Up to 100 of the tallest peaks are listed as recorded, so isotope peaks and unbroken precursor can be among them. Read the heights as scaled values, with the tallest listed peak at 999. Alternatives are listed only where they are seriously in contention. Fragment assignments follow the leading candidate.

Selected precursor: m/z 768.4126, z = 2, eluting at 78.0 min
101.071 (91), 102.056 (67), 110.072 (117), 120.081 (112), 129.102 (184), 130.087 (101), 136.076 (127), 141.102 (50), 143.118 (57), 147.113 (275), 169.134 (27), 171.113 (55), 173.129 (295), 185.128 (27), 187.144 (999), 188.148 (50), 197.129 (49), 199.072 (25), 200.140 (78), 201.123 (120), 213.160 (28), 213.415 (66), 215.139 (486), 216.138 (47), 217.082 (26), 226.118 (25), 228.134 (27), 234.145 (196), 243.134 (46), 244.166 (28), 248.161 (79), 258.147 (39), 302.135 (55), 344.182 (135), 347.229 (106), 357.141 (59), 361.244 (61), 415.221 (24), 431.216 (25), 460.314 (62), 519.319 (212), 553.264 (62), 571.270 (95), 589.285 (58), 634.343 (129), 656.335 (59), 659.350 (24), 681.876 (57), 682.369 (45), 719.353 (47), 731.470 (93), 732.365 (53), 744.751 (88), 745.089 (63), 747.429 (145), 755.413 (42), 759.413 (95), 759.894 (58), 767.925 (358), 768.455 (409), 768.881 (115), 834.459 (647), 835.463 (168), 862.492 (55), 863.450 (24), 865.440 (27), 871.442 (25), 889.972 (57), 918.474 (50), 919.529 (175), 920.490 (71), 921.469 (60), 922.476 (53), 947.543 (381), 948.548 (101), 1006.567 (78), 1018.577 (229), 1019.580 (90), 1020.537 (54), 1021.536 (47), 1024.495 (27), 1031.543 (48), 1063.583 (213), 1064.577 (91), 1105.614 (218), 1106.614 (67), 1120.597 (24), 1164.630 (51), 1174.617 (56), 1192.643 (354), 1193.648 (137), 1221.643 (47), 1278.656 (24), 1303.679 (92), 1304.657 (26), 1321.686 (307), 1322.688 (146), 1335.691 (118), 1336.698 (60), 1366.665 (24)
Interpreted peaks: y1 +K at 147.113; y2 +T at 248.161; y3 +L at 361.244; y5 +GT at 519.319; y6 +D at 634.343; y7 +L at 747.429; y8 +S at 834.459; y9 +I at 947.543; y10 +A at 1018.577; y11 +S at 1105.614; y12 +S at 1192.643; y13 +E at 1321.686; b2 +TL at 215.139; b3 +E at 344.182; b4 +S at 431.216; b6 +SA at 589.285; y1-H2O at 129.102; y1-NH3 at 130.087; y13-H2O at 1303.679; y13-NH3 at 1304.657; b2-H2O at 197.129; b6-H2O at 571.270; a2 at 187.144; p-H2O++ at 759.413; p-NH3++ at 759.894; IS-CO internal at 173.129; AI internal at 185.128; ES-H2O internal at 199.072; IS internal at 201.123; ES internal at 217.082; LE internal at 243.134; imm(E) at 102.056; a2 iso1 at 188.148; y8 iso1 at 835.463; y9 iso1 at 948.548; y10 iso1 at 1019.580; y11 iso1 at 1106.614; y12 iso1 at 1193.648; y13 iso1 at 1322.688
ID: TLESSAISLDGTLTK
How sure: 0.99
Elemental formula: C65H114N16O26
Precursor error: +1.1 ppm
Protein's organism: Mus musculus
Neutral mass: 1534.811 Da

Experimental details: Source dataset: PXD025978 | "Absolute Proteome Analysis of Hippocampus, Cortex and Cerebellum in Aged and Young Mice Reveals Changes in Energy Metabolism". In terms of species, the sample is from Mus musculus. Sample details: strain: C57BL/10J; extract: SDS lysate, MED FASP LysC and trypsin digest. Proteins were cut into peptides with trypsin. Measured on Q Exactive HF (HCD).